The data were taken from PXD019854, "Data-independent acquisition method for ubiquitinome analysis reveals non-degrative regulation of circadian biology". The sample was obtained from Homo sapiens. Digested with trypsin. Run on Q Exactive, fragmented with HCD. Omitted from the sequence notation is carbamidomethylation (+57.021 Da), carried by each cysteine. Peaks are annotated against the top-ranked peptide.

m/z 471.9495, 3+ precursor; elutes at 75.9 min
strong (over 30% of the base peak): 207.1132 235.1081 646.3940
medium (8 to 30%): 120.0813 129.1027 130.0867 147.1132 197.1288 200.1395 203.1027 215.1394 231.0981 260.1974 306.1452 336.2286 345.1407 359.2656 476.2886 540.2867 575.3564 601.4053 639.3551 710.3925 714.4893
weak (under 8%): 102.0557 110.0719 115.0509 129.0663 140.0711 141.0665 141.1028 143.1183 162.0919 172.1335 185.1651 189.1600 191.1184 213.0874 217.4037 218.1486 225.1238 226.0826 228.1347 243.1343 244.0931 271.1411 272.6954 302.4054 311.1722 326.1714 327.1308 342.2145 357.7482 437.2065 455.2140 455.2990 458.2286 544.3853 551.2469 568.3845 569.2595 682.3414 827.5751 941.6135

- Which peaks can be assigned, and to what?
  y1+ at 147.1132 | y2+ at 260.1974 | y3+ at 359.2656 | y4+ at 601.4053 | y5+ at 714.4893 | y5++ at 357.7482 | y6+ at 827.5751 | y7+ at 941.6135 | b2+ at 243.1343 | y1-H2O+ at 129.1027 | y1-NH3+ at 130.0867 | b2-H2O+ at 225.1238 | b3-H2O+ at 326.1714 | b4-H2O+ at 455.2140 | b5-H2O+ at 569.2595 | b6-H2O+ at 682.3414 | a1+ at 102.0557 | a2+ at 215.1394 | int. TEN-H2O at 327.1308 | int. TEN at 345.1407 | int. LK[GG]V at 455.2990 | int. LTEN at 458.2286 | int. ILK[GG]V at 568.3845

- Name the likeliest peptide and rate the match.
  ELTENILK[GG]VLK [confident, 99%]